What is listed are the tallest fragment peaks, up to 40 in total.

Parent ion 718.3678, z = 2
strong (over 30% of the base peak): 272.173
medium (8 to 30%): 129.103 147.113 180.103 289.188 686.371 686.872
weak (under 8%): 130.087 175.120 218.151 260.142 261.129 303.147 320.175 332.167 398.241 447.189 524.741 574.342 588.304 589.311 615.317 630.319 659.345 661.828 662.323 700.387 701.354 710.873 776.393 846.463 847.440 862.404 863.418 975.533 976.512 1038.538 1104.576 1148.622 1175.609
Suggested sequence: LM[Oxidation]AEKASDWVAAK
ID confidence: 99%
Competing matches: none found
PTMs: oxidation on M2
Backbone bonds with an ion: 11 of 12
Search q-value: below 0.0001
Organism: Acididesulfobacillus acetoxydans
Precursor neutral mass: 1434.721 Da
Identified fragments: 147.113 -> y1 | 218.151 -> y2 | 289.188 -> y3 | 574.342 -> y5 | 776.393 -> y7 | 847.440 -> y8 | 975.533 -> y9 | 1104.576 -> y10 | 1175.609 -> y11 | 588.304 -> y11++ | 661.828 -> y12++ | 261.129 -> b2 | 332.167 -> b3 | 589.311 -> b5 | 862.404 -> b8 | 524.741 -> b9++ | 129.103 -> y1-H2O | 130.087 -> y1-NH3 | 686.371 -> precursor-CH4SO++ | 686.872 -> precursor-CH4SO++ iso1

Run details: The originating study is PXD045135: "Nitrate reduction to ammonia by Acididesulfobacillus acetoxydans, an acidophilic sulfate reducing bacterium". Sample from Acididesulfobacillus acetoxydans. Digest: trypsin. Spectra were recorded on Orbitrap Exploris 480 using HCD fragmentation.